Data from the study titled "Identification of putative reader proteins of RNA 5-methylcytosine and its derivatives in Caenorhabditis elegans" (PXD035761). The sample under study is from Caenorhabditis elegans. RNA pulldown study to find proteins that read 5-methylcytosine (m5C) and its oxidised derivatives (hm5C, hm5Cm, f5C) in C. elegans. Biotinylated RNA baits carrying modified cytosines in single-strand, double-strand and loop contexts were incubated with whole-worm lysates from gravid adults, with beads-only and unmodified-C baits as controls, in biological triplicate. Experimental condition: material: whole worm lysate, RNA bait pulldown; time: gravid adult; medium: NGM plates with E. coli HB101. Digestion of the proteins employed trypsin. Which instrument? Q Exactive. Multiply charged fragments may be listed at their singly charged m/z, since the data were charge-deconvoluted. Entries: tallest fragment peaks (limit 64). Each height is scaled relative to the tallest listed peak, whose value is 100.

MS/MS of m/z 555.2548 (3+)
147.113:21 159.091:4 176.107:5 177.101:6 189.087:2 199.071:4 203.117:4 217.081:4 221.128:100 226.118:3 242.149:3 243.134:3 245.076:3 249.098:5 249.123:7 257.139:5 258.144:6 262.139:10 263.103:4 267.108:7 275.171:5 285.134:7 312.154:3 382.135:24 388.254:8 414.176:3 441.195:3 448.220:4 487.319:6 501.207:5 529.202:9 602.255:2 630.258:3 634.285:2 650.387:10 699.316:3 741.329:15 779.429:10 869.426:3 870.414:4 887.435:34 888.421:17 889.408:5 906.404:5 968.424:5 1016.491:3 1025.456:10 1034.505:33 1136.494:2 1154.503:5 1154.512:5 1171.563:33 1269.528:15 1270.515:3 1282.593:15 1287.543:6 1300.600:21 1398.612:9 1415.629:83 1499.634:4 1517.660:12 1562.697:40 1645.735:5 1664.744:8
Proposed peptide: TFDEHFPRGEWDK (high)
Modified residues: none
Precursor mass error: -0.1 ppm
Intensity explained: 75%
Bonds covered: 10 of 12
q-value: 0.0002
Species: Caenorhabditis elegans
Precursor neutral mass: 1662.743 Da
Stretches of unproven order: P7-R8, G9-E10
Matched peaks: 147.113 is y1; 262.139 is y2; 448.220 is y3; 634.285 is y5; 887.435 is y7; 1034.505 is y8; 1171.563 is y9; 1300.600 is y10; 1415.629 is y11; 1562.697 is y12; 249.123 is b2; 630.258 is b5; 1517.660 is b12; 869.426 is y7-18; 870.414 is y7-17; 1016.491 is y8-18; 1282.593 is y10-18; 1398.612 is y11-17; 699.316 is y11-18^2+; 1499.634 is b12-18; 221.128 is a2; 602.255 is a5; 217.081 is DE-28 internal; 245.076 is DE internal; 249.098 is EH-18 internal; 257.139 is HF-28 internal; 263.103 is FD internal; 267.108 is EH internal; 285.134 is HF internal; 382.135 is DEH internal; 414.176 is EHF internal; 529.202 is FDEH internal; 741.329 is PRGEWD internal; 159.091 is immonium W